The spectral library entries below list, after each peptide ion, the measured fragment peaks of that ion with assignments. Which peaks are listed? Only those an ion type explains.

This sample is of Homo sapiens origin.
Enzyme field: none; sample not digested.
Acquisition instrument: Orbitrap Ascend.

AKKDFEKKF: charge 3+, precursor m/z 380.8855
<pre>
[120.081:1.00] Imm-F
[166.086:0.13] y1
[183.113:0.06] b2-NH3
[200.139:0.07] b2
[222.135:0.05] b4^2
[277.157:0.04] y2-NH3
[294.184:0.14] y2
[375.211:0.06] precursor-NH3^3
[392.146:0.05] internal-DFE
[422.275:0.12] y3
[443.262:0.07] b4
[520.241:0.05] internal-KDFE
[533.311:0.07] y4-H2O
[551.319:0.13] y4
[698.391:0.17] y5
[719.377:0.06] b6
[813.417:0.14] y6
[847.467:0.04] b7
[924.489:0.11] y7-NH3
[941.508:0.44] y7
[975.562:0.05] b8
[1052.580:0.28] y8-NH3
[1069.604:0.23] y8
[1140.641:0.76] precursor
</pre>
Posterior probability: 0.99